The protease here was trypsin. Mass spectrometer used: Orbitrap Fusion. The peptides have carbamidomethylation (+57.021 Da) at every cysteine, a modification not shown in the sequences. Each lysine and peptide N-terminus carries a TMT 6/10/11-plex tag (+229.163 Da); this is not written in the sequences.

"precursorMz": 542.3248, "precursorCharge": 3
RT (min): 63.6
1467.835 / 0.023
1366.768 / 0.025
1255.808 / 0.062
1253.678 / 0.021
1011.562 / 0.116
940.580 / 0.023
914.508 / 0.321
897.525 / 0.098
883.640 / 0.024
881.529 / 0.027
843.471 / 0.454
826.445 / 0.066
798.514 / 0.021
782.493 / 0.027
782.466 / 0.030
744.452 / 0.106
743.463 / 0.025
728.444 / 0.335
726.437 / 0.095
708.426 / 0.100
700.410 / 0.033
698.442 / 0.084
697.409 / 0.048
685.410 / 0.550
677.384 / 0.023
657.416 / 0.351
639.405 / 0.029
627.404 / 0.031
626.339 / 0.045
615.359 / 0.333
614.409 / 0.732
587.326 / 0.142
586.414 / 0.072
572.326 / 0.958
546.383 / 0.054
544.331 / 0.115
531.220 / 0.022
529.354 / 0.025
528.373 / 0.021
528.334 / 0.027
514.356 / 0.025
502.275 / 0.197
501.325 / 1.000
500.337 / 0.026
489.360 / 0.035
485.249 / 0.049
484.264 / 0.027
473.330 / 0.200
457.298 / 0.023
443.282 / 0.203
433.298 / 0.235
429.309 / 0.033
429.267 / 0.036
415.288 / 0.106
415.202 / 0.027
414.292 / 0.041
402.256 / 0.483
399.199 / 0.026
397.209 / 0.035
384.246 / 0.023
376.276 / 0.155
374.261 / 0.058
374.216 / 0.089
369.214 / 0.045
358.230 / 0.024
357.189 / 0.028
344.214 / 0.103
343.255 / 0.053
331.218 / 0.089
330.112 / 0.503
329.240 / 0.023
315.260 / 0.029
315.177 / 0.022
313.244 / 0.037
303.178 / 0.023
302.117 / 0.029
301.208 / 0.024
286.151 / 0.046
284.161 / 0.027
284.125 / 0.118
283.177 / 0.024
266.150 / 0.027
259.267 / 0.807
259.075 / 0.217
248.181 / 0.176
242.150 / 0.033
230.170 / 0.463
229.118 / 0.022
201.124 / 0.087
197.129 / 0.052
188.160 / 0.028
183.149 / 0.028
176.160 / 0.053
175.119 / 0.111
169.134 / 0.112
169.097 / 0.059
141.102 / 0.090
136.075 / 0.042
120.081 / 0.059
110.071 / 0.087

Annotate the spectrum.
m/z 175.119: y1
m/z 303.178: y2
m/z 374.216: y3
m/z 502.275: y4
m/z 615.359: y5
m/z 728.444: y6
m/z 843.471: y7
m/z 914.508: y8
m/z 1011.562: y9
m/z 331.218: b1
m/z 402.256: b2
m/z 501.325: b3
m/z 614.409: b4
m/z 782.493: b6
m/z 897.525: b7
m/z 286.151: y2-NH3
m/z 357.189: y3-NH3
m/z 484.264: y4-H2O
m/z 485.249: y4-NH3
m/z 826.445: y7-NH3
m/z 384.246: b2-H2O
m/z 374.261: a2
m/z 473.330: a3
m/z 586.414: a4
m/z 284.125: int PAN[Deamidated]
m/z 397.209: int LPAN[Deamidated]
m/z 230.170: tag ion

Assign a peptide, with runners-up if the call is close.
TAVLPAN[Deamidated]LIQAQR (99%)

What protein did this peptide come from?
6-phosphogluconate dehydrogenase, NADP(+)-dependent, decarboxylating (gndA, P80859), residues 434 to 446.